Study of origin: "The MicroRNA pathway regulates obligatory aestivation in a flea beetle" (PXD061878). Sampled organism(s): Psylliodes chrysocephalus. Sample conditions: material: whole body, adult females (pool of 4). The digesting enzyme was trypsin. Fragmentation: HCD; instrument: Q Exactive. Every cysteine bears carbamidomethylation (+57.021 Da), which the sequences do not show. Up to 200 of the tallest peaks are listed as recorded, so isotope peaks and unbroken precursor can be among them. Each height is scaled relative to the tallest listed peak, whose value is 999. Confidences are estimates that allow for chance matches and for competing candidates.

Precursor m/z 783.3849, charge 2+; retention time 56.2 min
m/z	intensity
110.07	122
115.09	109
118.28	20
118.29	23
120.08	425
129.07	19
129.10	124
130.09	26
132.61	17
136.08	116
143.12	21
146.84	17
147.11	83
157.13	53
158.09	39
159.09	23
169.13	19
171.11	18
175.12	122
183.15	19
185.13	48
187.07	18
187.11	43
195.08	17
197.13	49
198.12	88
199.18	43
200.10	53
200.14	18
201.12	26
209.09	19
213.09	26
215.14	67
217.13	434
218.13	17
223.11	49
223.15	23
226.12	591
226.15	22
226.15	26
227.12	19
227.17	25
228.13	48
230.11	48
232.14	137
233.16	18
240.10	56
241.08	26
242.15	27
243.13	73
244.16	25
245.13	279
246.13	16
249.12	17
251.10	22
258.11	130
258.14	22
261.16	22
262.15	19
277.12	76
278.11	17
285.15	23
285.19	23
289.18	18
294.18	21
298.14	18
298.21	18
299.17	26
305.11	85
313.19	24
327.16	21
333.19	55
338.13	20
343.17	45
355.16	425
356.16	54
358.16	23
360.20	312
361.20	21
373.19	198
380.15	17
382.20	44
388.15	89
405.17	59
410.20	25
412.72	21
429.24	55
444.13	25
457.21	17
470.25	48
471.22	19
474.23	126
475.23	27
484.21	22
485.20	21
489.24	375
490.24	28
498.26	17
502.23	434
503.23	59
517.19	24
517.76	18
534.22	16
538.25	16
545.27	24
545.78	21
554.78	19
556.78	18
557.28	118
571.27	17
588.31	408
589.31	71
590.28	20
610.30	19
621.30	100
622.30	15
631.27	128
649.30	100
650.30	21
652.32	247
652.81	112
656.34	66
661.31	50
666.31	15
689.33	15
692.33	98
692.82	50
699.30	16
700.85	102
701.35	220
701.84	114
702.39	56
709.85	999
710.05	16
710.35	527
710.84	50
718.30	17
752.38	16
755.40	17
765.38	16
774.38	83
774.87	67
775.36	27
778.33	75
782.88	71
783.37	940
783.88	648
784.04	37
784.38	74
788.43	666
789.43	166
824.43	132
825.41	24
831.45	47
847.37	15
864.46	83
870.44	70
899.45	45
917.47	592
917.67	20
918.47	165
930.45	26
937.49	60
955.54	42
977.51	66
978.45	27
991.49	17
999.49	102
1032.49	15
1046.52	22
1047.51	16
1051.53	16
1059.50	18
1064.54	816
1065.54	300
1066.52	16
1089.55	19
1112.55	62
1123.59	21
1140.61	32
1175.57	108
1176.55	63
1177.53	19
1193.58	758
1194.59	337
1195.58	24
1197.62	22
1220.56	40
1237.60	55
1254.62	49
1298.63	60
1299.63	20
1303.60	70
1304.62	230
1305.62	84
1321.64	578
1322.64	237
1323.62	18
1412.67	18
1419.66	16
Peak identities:
* 120.08 = F immonium
* 158.09 = y1-NH3
* 175.12 = y1
* 198.12 = int(PQ-CO)
* 201.12 = int(SL)
* 217.13 = a2
* 218.13 = a2 iso1
* 226.12 = int(PQ)
* 227.12 = int(PQ) iso1
* 230.11 = int(QE-CO)
* 232.14 = y2
* 240.10 = int(QE-H2O)
* 245.13 = b2
* 246.13 = b2 iso1
* 249.12 = int(EF-CO)
* 258.11 = int(QE)
* 277.12 = int(EF)
* 355.16 = int(PQE)
* 360.20 = y3
* 373.19 = b3
* 429.24 = int(ESLV)
* 474.23 = a4
* 489.24 = y4
* 490.24 = y4 iso1
* 502.23 = b4
* 534.22 = int(QEFE)
* 588.31 = y5
* 621.30 = a5
* 622.30 = a5 iso1
* 631.27 = int(PQEFE)
* 649.30 = b5
* 650.30 = b5 iso1
* 652.32 = y11-H2O++
* 652.81 = y11-H2O++ iso1
* 700.85 = y12-H2O++
* 709.85 = y12++
* 710.35 = y12++ iso1
* 718.30 = int(PQEFES)
* 774.38 = precursor-H2O++
* 788.43 = y7
* 789.43 = y7 iso1
* 847.37 = b7-H2O
* 917.47 = y8
* 918.47 = y8 iso1
* 978.45 = b8
* 1046.52 = y9-H2O
* 1047.51 = y9-NH3
* 1064.54 = y9
* 1065.54 = y9 iso1
* 1175.57 = y10-H2O
* 1176.55 = y10-NH3
* 1193.58 = y10
* 1194.59 = y10 iso1
* 1195.58 = y10 iso2
* 1304.62 = y11-NH3
* 1305.62 = y11-NH3 iso1
* 1321.64 = y11
* 1322.64 = y11 iso1
Interpretation: FPQEFESLVEQGR (99%)
Intensity explained: 64% | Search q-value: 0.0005 | Observed mass: 1564.755 Da | Residues whose order the peaks leave open: S7-L8